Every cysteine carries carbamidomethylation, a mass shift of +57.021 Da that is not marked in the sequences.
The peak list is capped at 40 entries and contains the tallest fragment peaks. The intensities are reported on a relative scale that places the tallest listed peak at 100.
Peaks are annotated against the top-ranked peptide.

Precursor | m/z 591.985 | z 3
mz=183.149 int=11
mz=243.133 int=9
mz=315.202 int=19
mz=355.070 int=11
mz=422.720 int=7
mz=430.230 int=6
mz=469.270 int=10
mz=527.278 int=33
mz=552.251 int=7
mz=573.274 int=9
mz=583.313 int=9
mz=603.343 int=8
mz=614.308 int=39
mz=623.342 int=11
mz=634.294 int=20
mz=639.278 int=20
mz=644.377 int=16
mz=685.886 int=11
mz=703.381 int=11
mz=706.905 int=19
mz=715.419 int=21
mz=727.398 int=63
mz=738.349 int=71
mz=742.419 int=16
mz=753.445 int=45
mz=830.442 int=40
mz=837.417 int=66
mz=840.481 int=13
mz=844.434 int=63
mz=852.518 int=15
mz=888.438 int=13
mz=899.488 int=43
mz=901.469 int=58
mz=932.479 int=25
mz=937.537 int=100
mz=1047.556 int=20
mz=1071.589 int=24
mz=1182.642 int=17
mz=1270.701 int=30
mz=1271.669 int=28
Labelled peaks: 315.202 y3+, 430.230 y4+, 527.278 y5+, 614.308 y6+, 727.398 y7+, 840.481 y8+, 937.537 y9+, 469.270 y9++, 639.278 b5+, 738.349 b6+, 837.417 b7+, 1047.556 b9+, 623.342 int PILSPD
Assignment: KYSEMVVPILSPDPAK - 99%
Backbone bonds with an ion: 9 of 15 | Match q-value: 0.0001 | From protein: Cytochrome f (petA, P23577) | Residues: 153-168 | Protein's organism: Chlamydomonas reinhardtii | Residues the ladder does not order: K1-M5, P14-K16

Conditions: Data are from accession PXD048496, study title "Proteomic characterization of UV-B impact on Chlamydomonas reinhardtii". The sample comes from Chlamydomonas reinhardtii. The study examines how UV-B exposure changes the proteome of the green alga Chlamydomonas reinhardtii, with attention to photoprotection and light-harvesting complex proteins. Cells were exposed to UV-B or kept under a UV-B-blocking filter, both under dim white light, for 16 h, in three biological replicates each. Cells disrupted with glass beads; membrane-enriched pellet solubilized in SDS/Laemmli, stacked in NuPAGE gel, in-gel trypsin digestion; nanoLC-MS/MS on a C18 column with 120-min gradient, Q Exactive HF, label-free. Recorded for this sample: material: cells, membrane-enriched pellet; treatment: UV-B; time: 16 h; medium: High Salt Medium. The protease here was trypsin. Acquisition was done on Q Exactive HF.